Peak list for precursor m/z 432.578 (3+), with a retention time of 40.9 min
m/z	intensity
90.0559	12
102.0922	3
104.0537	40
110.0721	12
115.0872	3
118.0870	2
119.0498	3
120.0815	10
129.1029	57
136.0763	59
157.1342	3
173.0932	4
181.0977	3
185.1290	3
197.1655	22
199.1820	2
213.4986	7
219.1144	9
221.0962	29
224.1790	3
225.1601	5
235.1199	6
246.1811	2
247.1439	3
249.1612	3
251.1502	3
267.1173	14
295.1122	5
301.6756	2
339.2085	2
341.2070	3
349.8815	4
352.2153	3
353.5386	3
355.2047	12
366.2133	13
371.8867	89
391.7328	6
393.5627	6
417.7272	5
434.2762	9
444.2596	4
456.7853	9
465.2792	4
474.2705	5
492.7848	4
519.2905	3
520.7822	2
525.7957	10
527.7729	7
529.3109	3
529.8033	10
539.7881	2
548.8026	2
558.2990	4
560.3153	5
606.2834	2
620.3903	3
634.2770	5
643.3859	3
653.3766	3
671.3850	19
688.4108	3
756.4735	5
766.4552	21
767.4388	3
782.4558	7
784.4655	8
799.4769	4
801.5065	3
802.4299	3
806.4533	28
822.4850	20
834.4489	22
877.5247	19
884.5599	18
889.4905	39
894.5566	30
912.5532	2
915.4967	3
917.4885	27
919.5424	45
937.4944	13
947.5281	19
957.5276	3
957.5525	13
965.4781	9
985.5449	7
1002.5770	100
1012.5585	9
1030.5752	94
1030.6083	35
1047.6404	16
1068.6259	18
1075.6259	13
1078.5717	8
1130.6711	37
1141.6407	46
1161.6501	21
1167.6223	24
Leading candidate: KLADRSKIYMA
Match confidence: secure, 99%
Mods: none
Cleavages seen: 7 of 10
Source protein: Sulfhydryl oxidase 1 (QSOX1, O00391)
Taxon: Homo sapiens
Precursor neutral mass: 1294.712 Da
Order not fixed by the main ion series: A3-S6
Peak assignments: 136.0763 -> Imm-Y | 104.0537 -> Imm-M | 894.5566 -> b8-H2O | 221.0962 -> y2 | 1167.6223 -> y10 | 671.3850 -> b6 | 1047.6404 -> a9 | 1075.6259 -> b9 | 90.0559 -> y1 | 529.8033 -> b9-NH3²⁺ | 456.7853 -> b8²⁺ | 527.7729 -> y9²⁺ | 782.4558 -> b7-NH3 | 391.7328 -> b7-NH3²⁺ | 225.1601 -> b2-NH3 | 799.4769 -> b7 | 529.3109 -> b9-H2O²⁺ | 224.1790 -> b2-H2O | 643.3859 -> a6 | 653.3766 -> b6-H2O

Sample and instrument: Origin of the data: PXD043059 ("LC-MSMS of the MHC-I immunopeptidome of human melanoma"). The sample comes from Homo sapiens. Recorded for this sample: extract: MHC class I immunoprecipitated peptides. Was there a digestion step? No, the peptides were measured without protease treatment. Instrument: orbitrap.